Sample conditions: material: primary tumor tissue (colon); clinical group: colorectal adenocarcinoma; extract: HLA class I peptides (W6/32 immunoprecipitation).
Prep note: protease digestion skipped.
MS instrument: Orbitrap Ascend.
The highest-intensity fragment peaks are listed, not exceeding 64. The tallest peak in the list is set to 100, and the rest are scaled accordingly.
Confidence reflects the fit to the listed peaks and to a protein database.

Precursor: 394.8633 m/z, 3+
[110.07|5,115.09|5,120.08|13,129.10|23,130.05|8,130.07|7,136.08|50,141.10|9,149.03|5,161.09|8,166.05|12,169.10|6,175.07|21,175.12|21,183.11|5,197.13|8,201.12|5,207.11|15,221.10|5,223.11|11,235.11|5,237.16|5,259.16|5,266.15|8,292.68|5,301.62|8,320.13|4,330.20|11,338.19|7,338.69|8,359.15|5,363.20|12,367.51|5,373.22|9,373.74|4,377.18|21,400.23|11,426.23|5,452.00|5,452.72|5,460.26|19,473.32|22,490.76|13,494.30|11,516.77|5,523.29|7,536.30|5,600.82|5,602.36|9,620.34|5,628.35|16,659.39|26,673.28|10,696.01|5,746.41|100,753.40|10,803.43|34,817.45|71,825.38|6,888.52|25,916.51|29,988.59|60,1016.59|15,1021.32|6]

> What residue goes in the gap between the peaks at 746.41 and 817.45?
Difference 71.04, in line with alanine (A) (residue mass 71.04).

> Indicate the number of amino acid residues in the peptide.
Residue count: 11.

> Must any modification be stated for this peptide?
Modifications to report: none.

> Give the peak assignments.
| m/z | ion |
|---|---|
| 175.12 | y1 |
| 473.32 | y4 |
| 237.16 | y4(2+) |
| 602.36 | y5 |
| 659.39 | y6 |
| 330.20 | y6(2+) |
| 746.41 | y7 |
| 817.45 | y8 |
| 490.76 | y9(2+) |
| 292.68 | y5-18(2+) |
| 400.23 | y8-18(2+) |
| 175.07 | a2 |
| 207.11 | internal-YA-28 |
| 235.11 | internal-YA |
| 136.08 | Y immonium |

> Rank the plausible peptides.
DSYASGEGLKR
Posterior probability: 0.99